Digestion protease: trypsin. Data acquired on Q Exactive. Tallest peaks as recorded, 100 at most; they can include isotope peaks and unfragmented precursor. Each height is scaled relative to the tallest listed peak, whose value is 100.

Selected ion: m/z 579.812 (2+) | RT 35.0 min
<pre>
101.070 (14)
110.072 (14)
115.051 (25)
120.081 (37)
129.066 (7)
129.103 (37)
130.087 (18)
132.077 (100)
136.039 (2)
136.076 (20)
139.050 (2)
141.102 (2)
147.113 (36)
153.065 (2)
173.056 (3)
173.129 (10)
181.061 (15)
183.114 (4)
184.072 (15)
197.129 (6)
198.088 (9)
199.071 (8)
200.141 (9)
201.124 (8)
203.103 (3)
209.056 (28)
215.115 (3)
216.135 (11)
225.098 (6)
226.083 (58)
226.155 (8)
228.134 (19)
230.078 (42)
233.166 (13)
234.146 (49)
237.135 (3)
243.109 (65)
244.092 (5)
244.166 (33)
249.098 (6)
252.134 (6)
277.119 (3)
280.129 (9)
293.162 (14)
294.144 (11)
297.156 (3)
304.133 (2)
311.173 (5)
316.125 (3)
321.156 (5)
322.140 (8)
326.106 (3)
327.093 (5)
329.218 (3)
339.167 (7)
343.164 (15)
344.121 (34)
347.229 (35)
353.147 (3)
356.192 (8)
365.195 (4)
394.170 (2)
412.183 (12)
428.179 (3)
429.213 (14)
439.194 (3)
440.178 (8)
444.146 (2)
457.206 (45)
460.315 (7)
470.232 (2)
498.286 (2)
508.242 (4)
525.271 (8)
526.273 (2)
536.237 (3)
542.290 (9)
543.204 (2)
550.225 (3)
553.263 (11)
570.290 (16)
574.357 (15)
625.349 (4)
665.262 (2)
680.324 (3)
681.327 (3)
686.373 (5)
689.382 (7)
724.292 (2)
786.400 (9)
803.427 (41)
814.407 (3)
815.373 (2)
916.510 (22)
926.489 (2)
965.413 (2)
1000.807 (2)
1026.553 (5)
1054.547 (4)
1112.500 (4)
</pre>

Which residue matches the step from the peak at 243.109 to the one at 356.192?
The peaks are 113.083 apart, matching leucine or isoleucine (L/I) with residue mass 113.084.

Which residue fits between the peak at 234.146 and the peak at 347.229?
Observed 113.083, residue mass 113.084, matched to leucine or isoleucine (L/I).

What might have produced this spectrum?
NQINDNILSK, probability 0.99

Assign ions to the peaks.
Q immonium = 101.070, y1-H2O = 129.103, y1-NH3 = 130.087, y1 = 147.113, a2 = 215.115, y2-H2O = 216.135, b2-H2O = 225.098, b2-NH3 = 226.083, y2 = 234.146, b2 = 243.109, y3-H2O = 329.218, b3-NH3 = 339.167, int. IND = 343.164, int. NDN = 344.121, y3 = 347.229, b3 = 356.192, int. INDN = 457.206, y4 = 460.315, b4 = 470.232, y5 = 574.357, y6 = 689.382, y7-NH3 = 786.400, y7 = 803.427, y8 = 916.510, y9-H2O = 1026.553

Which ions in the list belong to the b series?
b2, b3 and b4.

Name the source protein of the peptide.
Flagellar protein FliL (HMPREF9195_01567, A0AA87NLV5, Treponema medium), residues 158 to 167.

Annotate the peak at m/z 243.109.
Assignment for m/z 243.109: b2, i.e. the first 2 residues (NQ), charge 1+.